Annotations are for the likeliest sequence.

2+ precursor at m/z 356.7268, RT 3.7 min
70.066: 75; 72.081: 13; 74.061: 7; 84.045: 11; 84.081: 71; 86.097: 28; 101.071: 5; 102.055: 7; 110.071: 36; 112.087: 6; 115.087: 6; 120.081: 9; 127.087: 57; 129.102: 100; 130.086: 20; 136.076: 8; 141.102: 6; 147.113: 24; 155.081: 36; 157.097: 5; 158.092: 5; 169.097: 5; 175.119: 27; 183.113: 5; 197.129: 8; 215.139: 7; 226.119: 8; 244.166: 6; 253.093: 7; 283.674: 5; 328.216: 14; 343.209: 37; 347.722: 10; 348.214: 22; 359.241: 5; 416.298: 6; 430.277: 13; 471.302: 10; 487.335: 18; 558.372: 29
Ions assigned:
immonium P 70.066
immonium K-NH3 84.081
immonium L/I 86.097
immonium R-NH3 112.087
a2+ 127.087
y1-H2O+ 129.102
y1-NH3+ 130.086
internal-PA-CO 141.102
y1+ 147.113
b2+ 155.081
internal-PA 169.097
b3+ 226.119
b6++ 283.674
y6++ 328.216
precursor-H2O++ 347.722
precursor-NH3++ 348.214
y3+ 416.298
y4+ 487.335
y5+ 558.372
Proposed peptide: GPAALRK 99%
Formula: C31H57N11O8
Monoisotopic mass: 711.4392 Da
Mass error: -0.2 ppm
Matched intensity: 70%
Cleavages seen: 5 of 6
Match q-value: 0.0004
Organism: Mus musculus
Neutral mass: 711.439 Da
Order not fixed by the main ion series: L5-R6

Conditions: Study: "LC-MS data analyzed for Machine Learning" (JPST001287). The sample is from Mus musculus. Sample conditions: strain: C57BL/6; material: liver; health: healthy adult male; extract: tryptic and Lys-C peptides. Proteins were digested with trypsin. Measured on Q Exactive.